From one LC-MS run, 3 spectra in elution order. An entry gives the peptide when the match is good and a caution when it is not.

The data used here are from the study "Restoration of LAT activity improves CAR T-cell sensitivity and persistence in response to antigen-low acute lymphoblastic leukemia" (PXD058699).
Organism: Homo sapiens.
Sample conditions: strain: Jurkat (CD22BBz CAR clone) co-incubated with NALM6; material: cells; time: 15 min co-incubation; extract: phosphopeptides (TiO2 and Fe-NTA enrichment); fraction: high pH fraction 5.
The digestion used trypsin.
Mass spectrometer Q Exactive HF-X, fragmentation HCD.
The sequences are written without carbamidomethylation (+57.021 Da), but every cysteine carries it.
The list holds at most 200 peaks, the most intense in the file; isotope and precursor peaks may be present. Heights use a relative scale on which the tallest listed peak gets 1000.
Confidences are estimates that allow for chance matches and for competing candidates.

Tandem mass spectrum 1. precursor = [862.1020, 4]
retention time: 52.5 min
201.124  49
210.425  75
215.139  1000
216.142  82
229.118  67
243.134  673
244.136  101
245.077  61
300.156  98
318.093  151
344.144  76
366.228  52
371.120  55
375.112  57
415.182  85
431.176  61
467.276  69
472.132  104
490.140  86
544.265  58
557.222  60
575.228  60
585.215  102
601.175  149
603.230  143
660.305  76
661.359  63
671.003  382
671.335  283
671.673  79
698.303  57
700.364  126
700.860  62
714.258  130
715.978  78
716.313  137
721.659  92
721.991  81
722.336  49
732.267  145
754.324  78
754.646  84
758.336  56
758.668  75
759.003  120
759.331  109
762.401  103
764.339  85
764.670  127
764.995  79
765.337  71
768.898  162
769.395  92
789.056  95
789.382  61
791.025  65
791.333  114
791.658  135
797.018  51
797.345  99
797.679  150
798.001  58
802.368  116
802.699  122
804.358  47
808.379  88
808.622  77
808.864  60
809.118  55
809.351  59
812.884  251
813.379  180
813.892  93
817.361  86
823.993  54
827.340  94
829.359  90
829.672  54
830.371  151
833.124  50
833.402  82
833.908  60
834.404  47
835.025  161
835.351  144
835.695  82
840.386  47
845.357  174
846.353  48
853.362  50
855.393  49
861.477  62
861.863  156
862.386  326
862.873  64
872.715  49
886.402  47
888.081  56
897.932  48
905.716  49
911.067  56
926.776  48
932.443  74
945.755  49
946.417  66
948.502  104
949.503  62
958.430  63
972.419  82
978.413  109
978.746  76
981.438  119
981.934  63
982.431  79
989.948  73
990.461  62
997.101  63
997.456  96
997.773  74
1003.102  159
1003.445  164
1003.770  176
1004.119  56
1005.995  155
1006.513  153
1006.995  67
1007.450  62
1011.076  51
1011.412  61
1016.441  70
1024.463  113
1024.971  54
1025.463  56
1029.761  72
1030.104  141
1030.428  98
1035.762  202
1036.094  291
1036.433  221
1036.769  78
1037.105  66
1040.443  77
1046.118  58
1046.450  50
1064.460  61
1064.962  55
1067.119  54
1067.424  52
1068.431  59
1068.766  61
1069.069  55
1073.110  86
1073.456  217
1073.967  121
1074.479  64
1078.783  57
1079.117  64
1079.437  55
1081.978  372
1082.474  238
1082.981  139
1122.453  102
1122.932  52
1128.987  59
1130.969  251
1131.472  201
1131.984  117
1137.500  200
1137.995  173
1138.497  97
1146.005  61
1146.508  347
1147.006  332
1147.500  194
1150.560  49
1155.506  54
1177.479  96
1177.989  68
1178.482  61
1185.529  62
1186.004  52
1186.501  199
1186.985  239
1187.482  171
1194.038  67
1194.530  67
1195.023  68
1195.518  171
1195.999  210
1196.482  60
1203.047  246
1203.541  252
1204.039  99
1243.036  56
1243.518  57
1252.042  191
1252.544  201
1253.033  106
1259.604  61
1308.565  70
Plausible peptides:
#1 LEGDSDDLLEDS(ph)DS(ph)EEHSR(+6)SDSVTGHTSQK(+4) (very strong, 98%)
Chemical formula: C123[13C]6H201[2H]4N39O67P2 | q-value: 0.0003 | Observed mass: 3444.379 Da
Ions assigned: 366.228 is y3, 467.276 is y4, 661.359 is y6, 762.401 is y7, 948.502 is y9, 1150.560 is y11, 700.364 is y13++, 768.898 is y14++, 833.402 is y15++, 897.932 is y16++, 981.438 is y17++, 1122.453 is y19++, 1011.076 is y26+++, 1068.431 is y28+++, 243.134 is b2, 300.156 is b3, 415.182 is b4, 732.267 is b7, 845.357 is b8, 958.430 is b9, 932.443 is y17-H3PO4++, 972.419 is y17-H2O++, 989.948 is y18-H3PO4++, 1073.456 is y19-H3PO4++, 1130.969 is y20-H3PO4++, 1195.518 is y21-H3PO4++, 1252.042 is y22-H3PO4++, 1308.565 is y23-H3PO4++, 714.258 is b7-H2O, 827.340 is b8-H2O, 215.139 is a2, 817.361 is a8, 318.093 is int(DSD), 344.144 is int(DDL), 375.112 is int(GDSD), 431.176 is int(SDDL), 216.142 is a2 isotope, 244.136 is b2 isotope, 700.860 is y13++ isotope, 769.395 is y14++ isotope, 833.908 is y15++ isotope, 834.404 is y15++ 2nd isotope, 846.353 is b8 isotope, 949.503 is y9 isotope, 981.934 is y17++ isotope, 982.431 is y17++ 2nd isotope, 1011.412 is y26+++ isotope, 1068.766 is y28+++ isotope, 1073.967 is y19-H3PO4++ isotope, 1131.472 is y20-H3PO4++ isotope, 1131.984 is y20-H3PO4++ 2nd isotope, 1252.544 is y22-H3PO4++ isotope

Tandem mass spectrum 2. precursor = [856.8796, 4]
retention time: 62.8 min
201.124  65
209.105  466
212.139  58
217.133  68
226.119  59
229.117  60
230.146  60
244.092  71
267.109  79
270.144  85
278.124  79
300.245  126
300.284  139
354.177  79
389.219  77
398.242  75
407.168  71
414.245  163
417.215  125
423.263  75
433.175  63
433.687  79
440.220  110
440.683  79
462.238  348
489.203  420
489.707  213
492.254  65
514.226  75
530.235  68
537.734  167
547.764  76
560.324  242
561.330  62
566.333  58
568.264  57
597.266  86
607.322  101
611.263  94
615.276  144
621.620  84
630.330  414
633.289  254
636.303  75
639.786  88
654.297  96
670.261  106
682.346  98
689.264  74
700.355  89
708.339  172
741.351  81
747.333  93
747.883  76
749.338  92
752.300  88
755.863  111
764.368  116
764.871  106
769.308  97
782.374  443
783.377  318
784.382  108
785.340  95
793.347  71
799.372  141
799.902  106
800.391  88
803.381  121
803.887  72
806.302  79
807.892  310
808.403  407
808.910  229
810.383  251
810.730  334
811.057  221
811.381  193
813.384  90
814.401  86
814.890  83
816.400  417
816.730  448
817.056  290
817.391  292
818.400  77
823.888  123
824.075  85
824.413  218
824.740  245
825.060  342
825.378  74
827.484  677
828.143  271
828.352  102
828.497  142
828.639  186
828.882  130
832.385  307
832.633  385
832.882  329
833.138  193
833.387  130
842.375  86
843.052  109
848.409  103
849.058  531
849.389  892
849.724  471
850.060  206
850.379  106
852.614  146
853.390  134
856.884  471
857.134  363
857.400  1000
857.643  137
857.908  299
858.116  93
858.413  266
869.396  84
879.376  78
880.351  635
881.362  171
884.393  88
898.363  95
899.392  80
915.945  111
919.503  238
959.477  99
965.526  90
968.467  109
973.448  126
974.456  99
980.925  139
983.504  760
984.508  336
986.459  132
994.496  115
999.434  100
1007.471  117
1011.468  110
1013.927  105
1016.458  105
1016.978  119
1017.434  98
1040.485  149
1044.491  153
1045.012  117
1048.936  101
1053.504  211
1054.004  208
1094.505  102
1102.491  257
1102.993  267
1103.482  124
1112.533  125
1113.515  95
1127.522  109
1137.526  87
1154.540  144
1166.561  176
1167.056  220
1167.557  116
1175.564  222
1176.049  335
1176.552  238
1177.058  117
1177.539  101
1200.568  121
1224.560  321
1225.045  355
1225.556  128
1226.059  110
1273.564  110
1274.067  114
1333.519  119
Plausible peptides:
#1 AHS(ph)EK(+4)DQPPFGDSDDSVEADK(+4)SS(ph)PGIHLER(+6) (strong, 85%)
#2 AHS(ph)EK(+4)DQPPFGDSDDSVEADK(+4)S(ph)SPGIHLER(+6) (very weak, 15%)
Chemical formula: C130[13C]6H202[2H]8N40O59P2 | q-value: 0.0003 | Observed mass: 3423.489 Da
Ions assigned (best match): 423.263 is y3, 212.139 is y3++, 560.324 is y4, 827.484 is y7, 414.245 is y7++, 994.496 is y8, 607.322 is y10++, 700.355 is y12++, 814.401 is y14++, 1016.458 is y18++, 1102.491 is y20++, 1176.049 is y21++, 1224.560 is y22++, 849.058 is y23+++, 209.105 is b2, 752.300 is b6, 880.351 is b7, 440.683 is b7++, 489.203 is b8++, 537.734 is b9++, 611.263 is b10++, 639.786 is b11++, 1048.936 is b19++, 755.863 is y13-H2O++, 1007.471 is y18-H2O++, 1053.504 is y20-H3PO4++, 1175.564 is y22-H3PO4++, 278.124 is b3-H3PO4, 407.168 is b4-H3PO4, 270.144 is b5-H3PO4++, 782.374 is b7-H3PO4, 440.220 is b8-H3PO4++, 749.338 is b14-H3PO4++, 850.379 is b16-H3PO4++, 832.385 is p-H3PO4++++, 852.614 is p-NH3++++, 856.884 is p++++, 489.707 is b8++ isotope, 561.330 is y4 isotope, 783.377 is b7-H3PO4 isotope, 784.382 is b7-H3PO4 2nd isotope, 832.633 is p-H3PO4++++ isotope, 832.882 is p-H3PO4++++ 2nd isotope, 833.138 is p-H3PO4++++ 3rd isotope, 849.389 is y23+++ isotope, 849.724 is y23+++ 2nd isotope, 850.060 is y23+++ 3rd isotope, 857.134 is p++++ isotope, 881.362 is b7 isotope, 1054.004 is y20-H3PO4++ isotope, 1102.993 is y20++ isotope, 1176.552 is y21++ isotope, 1177.058 is y21++ 2nd isotope

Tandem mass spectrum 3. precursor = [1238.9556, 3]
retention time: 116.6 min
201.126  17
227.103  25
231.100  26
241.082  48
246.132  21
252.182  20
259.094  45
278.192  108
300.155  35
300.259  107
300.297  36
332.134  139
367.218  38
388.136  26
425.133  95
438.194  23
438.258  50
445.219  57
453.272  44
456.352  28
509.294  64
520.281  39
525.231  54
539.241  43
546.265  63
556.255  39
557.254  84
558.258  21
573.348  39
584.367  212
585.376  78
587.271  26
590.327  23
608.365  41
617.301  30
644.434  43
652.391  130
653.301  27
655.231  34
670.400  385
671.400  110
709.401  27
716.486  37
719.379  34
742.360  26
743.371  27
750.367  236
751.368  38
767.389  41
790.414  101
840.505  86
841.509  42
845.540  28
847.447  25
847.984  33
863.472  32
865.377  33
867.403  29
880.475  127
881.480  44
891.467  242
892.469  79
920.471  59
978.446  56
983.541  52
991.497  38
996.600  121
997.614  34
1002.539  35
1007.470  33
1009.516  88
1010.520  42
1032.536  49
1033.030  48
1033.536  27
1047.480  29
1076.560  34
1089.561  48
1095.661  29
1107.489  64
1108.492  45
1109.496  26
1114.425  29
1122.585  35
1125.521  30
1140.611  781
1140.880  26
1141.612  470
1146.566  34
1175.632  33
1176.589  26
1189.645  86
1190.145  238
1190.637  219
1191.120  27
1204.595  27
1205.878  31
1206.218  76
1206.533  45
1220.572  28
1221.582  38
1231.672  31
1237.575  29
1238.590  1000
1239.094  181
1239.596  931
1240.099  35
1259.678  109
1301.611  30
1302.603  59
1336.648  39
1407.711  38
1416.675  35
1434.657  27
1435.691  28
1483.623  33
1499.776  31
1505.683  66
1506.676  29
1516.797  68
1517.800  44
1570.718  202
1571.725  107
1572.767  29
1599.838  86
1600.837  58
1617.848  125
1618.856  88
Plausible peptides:
#1 R(+6)LEDQAATPTGLGSLTPSAAGS(ph)TAS(ph)LVGVGLPPPTPR(+6) (very weak, 15%)
#2 R(+6)LEDQAATPTGLGSLTPS(ph)AAGSTAS(ph)LVGVGLPPPTPR(+6) (very weak, 10%)
#3 R(+6)LEDQAATPTGLGSLTPSAAGSTAS(ph)LVGVGLPPPT(ph)PR(+6) (very weak, 10%)
#4 R(+6)LEDQAATPTGLGSLTPSAAGST(ph)AS(ph)LVGVGLPPPTPR(+6) (very weak, 10%)
Observed mass: 3713.845 Da
Ions assigned (best match): 278.192 is y2, 573.348 is y5, 670.400 is y6, 840.505 is y8, 996.600 is y10, 1095.661 is y11, 520.281 is b4, 719.379 is b6, 790.414 is b7, 891.467 is b8, 1089.561 is b10, 1146.566 is b11, 1259.678 is b12, 1516.797 is b15, 1617.848 is b16, 652.391 is y6-H2O, 1499.776 is b15-NH3, 1599.838 is b16-H2O, 1301.611 is b26-H2O++, 863.472 is a8, 1231.672 is a12, 300.155 is int(TPT), 671.400 is y6 isotope, 841.509 is y8 isotope, 892.469 is b8 isotope, 1517.800 is b15 isotope, 1600.837 is b16-H2O isotope, 1618.856 is b16 isotope